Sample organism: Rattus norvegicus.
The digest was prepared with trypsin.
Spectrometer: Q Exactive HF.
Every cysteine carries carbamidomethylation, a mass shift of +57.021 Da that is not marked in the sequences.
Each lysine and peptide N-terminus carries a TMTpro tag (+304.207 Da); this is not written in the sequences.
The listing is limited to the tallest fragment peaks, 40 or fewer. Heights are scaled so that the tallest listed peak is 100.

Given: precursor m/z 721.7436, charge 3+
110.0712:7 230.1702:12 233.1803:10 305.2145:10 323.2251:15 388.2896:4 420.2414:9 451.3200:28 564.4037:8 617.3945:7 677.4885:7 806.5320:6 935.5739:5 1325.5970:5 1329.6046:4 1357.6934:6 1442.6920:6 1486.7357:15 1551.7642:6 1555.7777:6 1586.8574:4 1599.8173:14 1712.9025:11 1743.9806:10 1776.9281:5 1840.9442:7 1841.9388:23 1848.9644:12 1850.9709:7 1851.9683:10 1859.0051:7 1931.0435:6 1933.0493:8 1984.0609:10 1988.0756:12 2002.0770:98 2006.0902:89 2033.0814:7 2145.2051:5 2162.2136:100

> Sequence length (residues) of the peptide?
10 amino acid residues.

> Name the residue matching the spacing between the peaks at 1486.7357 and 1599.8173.
The distance between the peaks is 113.0816, which fits the residue mass of leucine or isoleucine (L/I), 113.0841.

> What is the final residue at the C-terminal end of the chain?
Lysine, i.e. K.

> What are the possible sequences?
#1 DSECKEELLK	99%

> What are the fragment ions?
| m/z | ion |
|---|---|
| 305.2145 | whole tag |
| 420.2414 | b(1) |
| 451.3200 | y(1) |
| 564.4037 | y(2) |
| 677.4885 | y(3) |
| 806.5320 | y(4) |
| 935.5739 | y(5) |
| 1357.6934 | b(6) |
| 1486.7357 | b(7) |
| 1599.8173 | b(8) |
| 1712.9025 | b(9) |
| 1743.9806 | y(9) |

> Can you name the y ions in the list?
y1, y2, y3, y4, y5 and y9.